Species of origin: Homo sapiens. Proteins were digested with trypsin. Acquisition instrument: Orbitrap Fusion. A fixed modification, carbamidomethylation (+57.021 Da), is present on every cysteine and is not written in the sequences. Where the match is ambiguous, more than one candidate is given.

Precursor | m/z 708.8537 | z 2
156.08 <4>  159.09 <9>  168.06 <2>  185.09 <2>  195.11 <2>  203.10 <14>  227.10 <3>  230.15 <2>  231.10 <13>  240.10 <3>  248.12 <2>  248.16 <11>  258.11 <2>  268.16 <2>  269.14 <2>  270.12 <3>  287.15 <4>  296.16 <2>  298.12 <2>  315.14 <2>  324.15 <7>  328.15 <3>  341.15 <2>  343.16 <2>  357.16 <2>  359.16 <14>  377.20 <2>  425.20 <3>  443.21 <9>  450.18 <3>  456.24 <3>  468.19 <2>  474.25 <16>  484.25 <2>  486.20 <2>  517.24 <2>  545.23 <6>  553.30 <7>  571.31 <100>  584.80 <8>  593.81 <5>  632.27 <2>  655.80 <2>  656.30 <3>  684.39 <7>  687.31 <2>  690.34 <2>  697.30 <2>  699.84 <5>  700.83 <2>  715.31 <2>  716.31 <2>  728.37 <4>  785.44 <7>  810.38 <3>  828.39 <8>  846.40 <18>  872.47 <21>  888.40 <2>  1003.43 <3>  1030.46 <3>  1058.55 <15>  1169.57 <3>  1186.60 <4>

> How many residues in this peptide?
Number of residues: 12.

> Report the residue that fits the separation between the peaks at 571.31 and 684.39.
The residue mass of leucine or isoleucine (L/I) is 113.08, which matches the gap of 113.08.

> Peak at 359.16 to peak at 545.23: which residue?
It works out to 186.07, which fits tryptophan (W) (residue mass 186.08).

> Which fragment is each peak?
mz,ion
248.16,y2
377.20,y3
474.25,y4
571.31,y5
684.39,y6
785.44,y7
872.47,y8
1058.55,y9
1186.60,y10
593.81,y10++
231.10,b2
359.16,b3
545.23,b4
846.40,b7
230.15,y2-H2O
456.24,y4-H2O
553.30,y5-H2O
584.80,y10-H2O++
341.15,b3-H2O
715.31,b6-H2O
828.39,b7-H2O
203.10,a2
517.24,a4
699.84,p-H2O++
195.11,int(PP)
227.10,int(PE)
240.10,int(EQ-H2O)
258.11,int(EQ)
287.15,int(QW-CO)
315.14,int(QW)
324.15,int(PPE)
328.15,int(PET)
425.20,int(PPET)
159.09,imm(W)

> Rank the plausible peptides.
TEQWSTLPPETK, secure, 99%

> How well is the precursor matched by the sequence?
The calculated m/z is 708.8539, so the error is -0.3 ppm.

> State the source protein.
Complement C4-A (C4A, P0C0L4), residues 1031 to 1042 (shared; other genes: 1).